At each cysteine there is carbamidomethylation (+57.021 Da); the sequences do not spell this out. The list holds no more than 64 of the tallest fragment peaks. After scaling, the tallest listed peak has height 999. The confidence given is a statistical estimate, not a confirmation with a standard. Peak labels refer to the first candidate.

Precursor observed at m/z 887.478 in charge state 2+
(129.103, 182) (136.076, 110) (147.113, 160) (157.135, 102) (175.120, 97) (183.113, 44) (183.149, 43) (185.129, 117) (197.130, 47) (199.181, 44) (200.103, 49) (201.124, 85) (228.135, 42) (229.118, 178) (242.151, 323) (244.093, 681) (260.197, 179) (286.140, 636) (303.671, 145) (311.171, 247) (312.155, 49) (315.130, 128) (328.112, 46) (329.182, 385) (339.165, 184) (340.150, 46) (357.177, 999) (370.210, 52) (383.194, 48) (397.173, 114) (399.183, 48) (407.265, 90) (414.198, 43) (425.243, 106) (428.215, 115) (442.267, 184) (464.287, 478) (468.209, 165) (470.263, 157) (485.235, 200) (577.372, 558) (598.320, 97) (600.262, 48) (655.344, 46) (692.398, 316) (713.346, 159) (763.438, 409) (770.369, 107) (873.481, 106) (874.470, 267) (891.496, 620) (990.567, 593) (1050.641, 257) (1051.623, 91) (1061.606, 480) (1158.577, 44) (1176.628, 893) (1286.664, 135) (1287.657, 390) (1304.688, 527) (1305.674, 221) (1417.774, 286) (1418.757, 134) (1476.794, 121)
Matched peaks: 147.113 is y1 +K, 260.197 is y2 +L, 407.265 is y3 +F, 464.287 is y4 +G, 577.372 is y5 +I, 692.398 is y6 +D, 763.438 is y7 +A, 891.496 is y8 +Q, 990.567 is y9 +V, 1061.606 is y10 +A, 1176.628 is y11 +D, 1304.688 is y12 +Q, 1417.774 is y13 +L, 229.118 is b2 +LD, 286.140 is b3 +G, 357.177 is b4 +A, 470.263 is b5 +L, 598.320 is b6 +Q, 713.346 is b7 +D, 129.103 is y1-H2O, 873.481 is y8-H2O, 874.470 is y8-NH3, 1287.657 is y12-NH3, 339.165 is b4-H2O, 201.124 is a2, 329.182 is a4, 442.267 is a5, 157.135 is AL-CO internal, 185.129 is AL internal, 200.103 is QA internal, 228.135 is VQ internal, 242.151 is LQ internal, 244.093 is QD internal, 315.130 is QDA internal, 370.210 is GALQ internal, 414.198 is QDAV internal, 428.215 is ALQD internal
Peptide: LDGALQDAVQADIGFLK (99%)
PTMs: none
Elemental formula: C79H128N20O26
Calculated monoisotopic mass: 1772.9309 Da
Intensity explained: 80%
Bond coverage: 15 of 16
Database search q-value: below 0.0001
Neutral mass: 1772.941 Da
Order not shown by the fragments: L1-D2

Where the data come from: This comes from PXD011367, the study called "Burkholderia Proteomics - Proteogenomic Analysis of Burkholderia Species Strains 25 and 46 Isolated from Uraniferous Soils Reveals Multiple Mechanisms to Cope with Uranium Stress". Species sampled: Burkholderia sp. H5.7(2011). The sample: strain: SRS-46; genome: SAMN08567954; material: cells; treatment: uranyl nitrate; dose: 1000 µM uranium; time: 1 day; medium: 4 M medium with 0.04% yeast extract. The peptides come from proteins digested with trypsin. Mass spectrometer used: Q Exactive.